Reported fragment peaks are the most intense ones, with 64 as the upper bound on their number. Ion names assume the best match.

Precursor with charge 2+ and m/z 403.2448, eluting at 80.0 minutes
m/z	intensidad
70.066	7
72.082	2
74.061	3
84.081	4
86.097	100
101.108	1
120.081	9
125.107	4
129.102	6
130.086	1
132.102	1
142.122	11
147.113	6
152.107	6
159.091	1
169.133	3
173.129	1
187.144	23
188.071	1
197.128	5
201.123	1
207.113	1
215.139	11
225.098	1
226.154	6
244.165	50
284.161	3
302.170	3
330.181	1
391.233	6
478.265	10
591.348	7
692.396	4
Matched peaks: 147.113 is y1 | 244.165 is y2 | 391.233 is y3 | 478.265 is y4 | 591.348 is y5 | 692.396 is y6 | 215.139 is b2 | 129.102 is y1-18 | 130.086 is y1-17 | 226.154 is y2-18 | 197.128 is b2-18 | 187.144 is a2 | 173.129 is internal-IS-28 | 201.123 is internal-IS | 284.161 is internal-TIS-18 | 302.170 is internal-TIS | 70.066 is imm. P | 74.061 is imm. T | 84.081 is imm. K-17 | 86.097 is imm. L/I | 101.108 is imm. K | 120.081 is imm. F
Putative IDs:
1. LTISFPK [confident]
Modifications: none
Theoretical neutral mass: 804.4745 Da
Explained intensity: 89%
From protein: Gastrotropin (fabp6, Q6IMW5)
Residues: 91-97
Taxon: Danio rerio
Neutral mass: 804.475 Da
Stretches of unproven order: none

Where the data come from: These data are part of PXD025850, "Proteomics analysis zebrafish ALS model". This sample is of Danio rerio origin. The sample: material: whole larvae; time: 6 days post fertilization. Protease used: trypsin. The measurements were made on Q Exactive.